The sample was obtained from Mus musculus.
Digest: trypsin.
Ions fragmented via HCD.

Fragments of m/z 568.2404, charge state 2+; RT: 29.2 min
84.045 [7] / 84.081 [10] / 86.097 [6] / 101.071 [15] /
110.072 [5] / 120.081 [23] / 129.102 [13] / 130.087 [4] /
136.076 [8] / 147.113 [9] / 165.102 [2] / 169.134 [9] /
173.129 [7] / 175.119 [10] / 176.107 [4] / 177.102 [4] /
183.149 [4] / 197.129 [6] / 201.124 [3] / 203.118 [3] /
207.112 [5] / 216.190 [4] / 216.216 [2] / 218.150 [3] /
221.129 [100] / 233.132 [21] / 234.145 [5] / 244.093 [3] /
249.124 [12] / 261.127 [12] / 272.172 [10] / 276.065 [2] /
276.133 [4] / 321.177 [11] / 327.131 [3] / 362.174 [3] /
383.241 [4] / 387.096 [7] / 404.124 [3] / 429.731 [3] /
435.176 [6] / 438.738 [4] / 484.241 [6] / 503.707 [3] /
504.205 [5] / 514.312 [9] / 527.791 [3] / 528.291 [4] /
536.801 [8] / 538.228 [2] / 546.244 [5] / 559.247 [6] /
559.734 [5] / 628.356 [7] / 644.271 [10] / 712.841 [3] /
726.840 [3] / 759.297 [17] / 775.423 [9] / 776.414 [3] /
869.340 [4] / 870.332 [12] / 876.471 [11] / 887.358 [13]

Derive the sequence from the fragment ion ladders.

Converting the precursor at m/z 568.2404 (2+) to neutral mass gives 1134.466 Da.

y series from the C-terminal end, starting value H2O + H+ (19.018):
y1 147.113: +128.095 = K
y2 234.145: +87.032 = S
y3 321.177: +87.032 = S
y4 484.241: +163.064 = Y
y5 644.271: +160.030 = C(+57.02)
y6 759.297: +115.026 = D
y7 887.358: +128.061 = Q
Subtracting the last y ion from MH+: 248.12 = possibly F + T

From these steps alone: [248.12]QDC[Carbamidomethyl]YSSK.

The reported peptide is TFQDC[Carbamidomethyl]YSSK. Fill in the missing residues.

248.12: TF, 248.116 by calculation
The peptide's calculated mass is 1134.465 Da.

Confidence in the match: almost certain
Annotation: 84.05: Imm-Q-NH3; 84.08: Imm-K-NH3; 101.07: Imm-Q; 120.08: Imm-F; 129.10: y1-H2O; 130.09: y1-NH3; 136.08: Imm-Y; 147.11: y1; 221.13: a2; 234.15: y2; 244.09: internal QD; 249.12: b2; 276.07: internal DC[Carbamidomethyl]; 276.13: internal FQ; 321.18: y3; 404.12: internal QDC[Carbamidomethyl]; 435.18: y7-H2O++; 484.24: y4; 644.27: y5; 759.30: y6; 869.34: y7-H2O; 870.33: y7-NH3; 887.36: y7